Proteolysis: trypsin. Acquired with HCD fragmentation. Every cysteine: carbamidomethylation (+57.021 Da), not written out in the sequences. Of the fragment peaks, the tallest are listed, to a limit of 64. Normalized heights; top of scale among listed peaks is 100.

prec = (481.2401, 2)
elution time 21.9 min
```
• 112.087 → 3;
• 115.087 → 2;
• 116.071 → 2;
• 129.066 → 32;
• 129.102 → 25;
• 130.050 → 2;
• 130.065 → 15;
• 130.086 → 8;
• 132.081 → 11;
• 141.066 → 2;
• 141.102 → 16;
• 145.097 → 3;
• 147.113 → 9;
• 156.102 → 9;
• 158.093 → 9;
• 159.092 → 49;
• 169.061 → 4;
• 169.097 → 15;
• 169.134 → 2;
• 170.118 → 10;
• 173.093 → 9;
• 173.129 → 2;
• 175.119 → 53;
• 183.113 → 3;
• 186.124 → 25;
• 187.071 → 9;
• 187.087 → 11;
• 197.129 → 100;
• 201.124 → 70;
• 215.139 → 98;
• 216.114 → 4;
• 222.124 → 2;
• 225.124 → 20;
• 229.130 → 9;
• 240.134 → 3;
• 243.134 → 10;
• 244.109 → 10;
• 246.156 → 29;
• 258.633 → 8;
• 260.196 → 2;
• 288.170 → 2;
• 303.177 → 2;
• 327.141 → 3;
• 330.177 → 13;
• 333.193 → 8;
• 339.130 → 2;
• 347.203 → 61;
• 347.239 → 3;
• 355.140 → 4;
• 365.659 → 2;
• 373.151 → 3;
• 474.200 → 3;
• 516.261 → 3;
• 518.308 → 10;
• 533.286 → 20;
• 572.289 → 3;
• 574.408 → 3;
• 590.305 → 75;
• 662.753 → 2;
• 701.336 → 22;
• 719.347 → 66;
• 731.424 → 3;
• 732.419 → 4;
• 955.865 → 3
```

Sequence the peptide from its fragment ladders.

The precursor m/z of 481.2401 at charge 2+ translates to a neutral mass of 960.466 Da.

The y ions, taken from the C-terminus, build up from water plus a proton (19.018):
y1 175.119: +156.101 = R
y2 246.156: +71.037 = A
y3 347.203: +101.047 = T
y4 533.286: +186.083 = W
y5 590.305: +57.019 = G
y6 719.347: +129.042 = E
The last y ion falls 242.13 short of MH+, which corresponds to possibly E + L/I, or K + N

Result: [gap 242.13]EGWTAR, incomplete where a mass is shown.

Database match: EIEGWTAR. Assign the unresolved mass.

Gap 242.13 -> EI (242.127)
Total: 960.466 Da calculated, 960.466 Da from the precursor.

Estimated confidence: 0.99
Interpreted peaks:
175.119 → y1
246.156 → y2
347.203 → y3
533.286 → y4
590.305 → y5
719.347 → y6
243.134 → b2
158.093 → y1-NH3
229.130 → y2-NH3
330.177 → y3-NH3
516.261 → y4-NH3
258.633 → y4-NH3++
572.289 → y5-H2O
701.336 → y6-H2O
225.124 → b2-H2O
215.139 → a2
145.097 → TA-CO internal
169.061 → EG-H2O internal
173.093 → TA internal
187.071 → EG internal
216.114 → GW-CO internal
244.109 → GW internal
355.140 → EGW-H2O internal
373.151 → EGW internal
474.200 → EGWT internal
112.087 → Imm-R-NH3
159.092 → Imm-W